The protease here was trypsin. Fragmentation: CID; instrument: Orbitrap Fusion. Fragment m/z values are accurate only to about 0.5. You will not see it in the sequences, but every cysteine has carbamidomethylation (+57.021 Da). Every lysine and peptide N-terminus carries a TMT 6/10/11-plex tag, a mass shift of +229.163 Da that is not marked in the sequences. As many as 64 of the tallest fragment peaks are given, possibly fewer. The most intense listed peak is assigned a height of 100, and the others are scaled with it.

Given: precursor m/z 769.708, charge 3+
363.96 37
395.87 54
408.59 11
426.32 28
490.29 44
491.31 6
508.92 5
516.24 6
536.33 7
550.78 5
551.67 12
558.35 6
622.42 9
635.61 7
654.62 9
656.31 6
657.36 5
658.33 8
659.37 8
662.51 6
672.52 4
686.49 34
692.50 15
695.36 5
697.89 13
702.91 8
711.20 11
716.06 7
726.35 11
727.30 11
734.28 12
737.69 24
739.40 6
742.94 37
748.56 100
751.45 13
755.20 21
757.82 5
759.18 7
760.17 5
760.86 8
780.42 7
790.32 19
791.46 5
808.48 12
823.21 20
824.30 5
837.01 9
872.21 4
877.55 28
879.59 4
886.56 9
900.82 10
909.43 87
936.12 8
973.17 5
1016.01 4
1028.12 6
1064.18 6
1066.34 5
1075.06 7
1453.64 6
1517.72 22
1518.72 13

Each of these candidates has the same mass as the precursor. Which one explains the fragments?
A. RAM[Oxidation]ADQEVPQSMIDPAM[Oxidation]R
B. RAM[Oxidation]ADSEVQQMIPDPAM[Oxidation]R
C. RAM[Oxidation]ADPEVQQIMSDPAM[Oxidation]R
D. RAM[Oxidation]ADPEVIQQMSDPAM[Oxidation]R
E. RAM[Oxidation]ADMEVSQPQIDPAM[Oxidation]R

C. Matching b and y ions: 11 for A, 9 for B, 18 for C, 14 for D and 7 for E.

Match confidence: high, 99%
Ion assignments:
y(4): 490.29
y(6): 692.50
y(7): 823.21
y(12)^2: 711.20
y(13): 1517.72
b(5): 790.32
b(5)^2: 395.87
b(7)^2: 508.92
b(8)^2: 558.35
b(9)^2: 622.42
b(10)^2: 686.49
b(11)^2: 742.94
b(14)^2: 909.43
b(4)-NH3: 658.33
b(11)-H2O^2 or b(11)-NH3^2: 734.28
b(14)-H2O^2 or b(14)-NH3^2: 900.82
y(4) iso1: 491.31
b(5) iso1: 791.46
y(7) iso1: 824.30
y(13) iso1: 1518.72